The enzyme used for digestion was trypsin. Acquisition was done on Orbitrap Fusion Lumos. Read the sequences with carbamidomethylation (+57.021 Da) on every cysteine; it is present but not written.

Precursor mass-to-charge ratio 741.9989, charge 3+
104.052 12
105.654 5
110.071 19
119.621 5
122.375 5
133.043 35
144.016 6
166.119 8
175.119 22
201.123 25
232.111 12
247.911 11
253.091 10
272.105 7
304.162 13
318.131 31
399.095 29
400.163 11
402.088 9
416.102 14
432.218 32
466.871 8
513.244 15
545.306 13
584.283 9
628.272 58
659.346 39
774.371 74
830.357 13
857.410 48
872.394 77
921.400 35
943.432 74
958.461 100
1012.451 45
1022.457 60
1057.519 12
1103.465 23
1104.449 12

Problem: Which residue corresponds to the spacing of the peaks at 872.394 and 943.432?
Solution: It works out to 71.038, which fits alanine (A) (residue mass 71.037).

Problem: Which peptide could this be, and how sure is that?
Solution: DIFHDLMACVTM(ox)DNLQER (prob. 99%)

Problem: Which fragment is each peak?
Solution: M immonium = 104.052; H immonium = 110.071; C(cam) immonium = 133.043; y1 = 175.119; a2 = 201.123; HD internal = 253.091; y2 = 304.162; FHD internal = 400.163; y3 = 432.218; b4 = 513.244; y4 = 545.306; b5 = 628.272; y5 = 659.346; y6 = 774.371; y7-CH4SO = 857.410; b7 = 872.394; y7 = 921.400; b8 = 943.432; y8-CH4SO = 958.461; y8 = 1022.457; y9-CH4SO = 1057.519; b9 = 1103.465

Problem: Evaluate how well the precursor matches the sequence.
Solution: From the calculated m/z, 741.9992, an error of -0.4 ppm follows.